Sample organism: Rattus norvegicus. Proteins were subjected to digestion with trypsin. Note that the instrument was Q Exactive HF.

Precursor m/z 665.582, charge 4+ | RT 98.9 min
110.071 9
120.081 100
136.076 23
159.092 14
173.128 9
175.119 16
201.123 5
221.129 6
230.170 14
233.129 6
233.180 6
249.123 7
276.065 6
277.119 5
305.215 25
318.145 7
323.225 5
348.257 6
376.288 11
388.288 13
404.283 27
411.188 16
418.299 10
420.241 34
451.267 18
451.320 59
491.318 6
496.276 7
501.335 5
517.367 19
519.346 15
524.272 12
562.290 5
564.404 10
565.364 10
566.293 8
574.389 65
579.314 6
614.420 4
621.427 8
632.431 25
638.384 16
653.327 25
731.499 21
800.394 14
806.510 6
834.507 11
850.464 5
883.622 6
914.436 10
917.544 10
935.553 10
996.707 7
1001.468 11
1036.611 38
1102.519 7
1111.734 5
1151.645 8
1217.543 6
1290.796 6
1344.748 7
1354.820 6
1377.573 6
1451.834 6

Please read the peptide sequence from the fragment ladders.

The 4+ precursor at m/z 665.582 corresponds to a neutral mass of 2658.299 Da.

The y series is read from the C-terminus and starts from water plus a proton (19.018):
y1 175.119: +156.101 = R
y3 451.267: +276.148 = a gap that could be L/I + Y
y4 566.293: +115.026 = D
y5 653.327: +87.034 = S
y6 800.394: +147.067 = F
y7 914.436: +114.042 = N
y8 1001.468: +87.032 = S
y9 1102.519: +101.051 = T
y10 1217.543: +115.024 = D
y11 1377.573: +160.030 = C(+57.02)
Delta mass, final y ion to intact peptide (MH+): 1281.73 = an unassigned stretch

b series | from N-terminus | start H+ (1.007):
b1 404.283: +403.276 = V with the terminal +304.21
b2 517.367: +113.084 = L/I
b3 574.389: +57.022 = G
b5 834.507: +260.118 = a gap that could be L/I + M(+15.99), or P + Y
b6 935.553: +101.046 = T

Given the precursor mass, the b ion at 935.553 and the y ion at 1377.573 break bonds that are 347.19 apart: an unassigned stretch

Partial sequence: [TMTpro]-VLG(260.118 Da)T(347.19 Da)C[Carbamidomethyl]DTSNFSD(276.148 Da)R. L = Leu or Ile.

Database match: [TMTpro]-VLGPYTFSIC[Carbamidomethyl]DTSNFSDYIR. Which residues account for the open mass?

260.118: PY, 260.116 by calculation
347.19: FSI, 347.185 by calculation
276.148: YI, 276.147 by calculation
Whole peptide: calculated 2658.296 Da, measured 2658.299.

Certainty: confident, 99%
Peak annotations:
| m/z | ion |
|---|---|
| 120.081 | imm F |
| 136.076 | imm Y |
| 173.128 | internal SI-28 |
| 175.119 | y1 |
| 201.123 | internal SI |
| 221.129 | internal TF-28 |
| 249.123 | internal TF |
| 276.065 | internal C[Carbamidomethyl]D |
| 305.215 | cleaved tag |
| 318.145 | internal GPY |
| 376.288 | a1 |
| 404.283 | b1 |
| 451.267 | y3 |
| 517.367 | b2 |
| 566.293 | y4 |
| 574.389 | b3 |
| 653.327 | y5 |
| 800.394 | y6 |
| 806.510 | a5 |
| 834.507 | b5 |
| 914.436 | y7 |
| 917.544 | b6-18 |
| 935.553 | b6 |
| 1001.468 | y8 |
| 1102.519 | y9 |
| 1151.645 | b8-18 |
| 1217.543 | y10 |
| 1377.573 | y11 |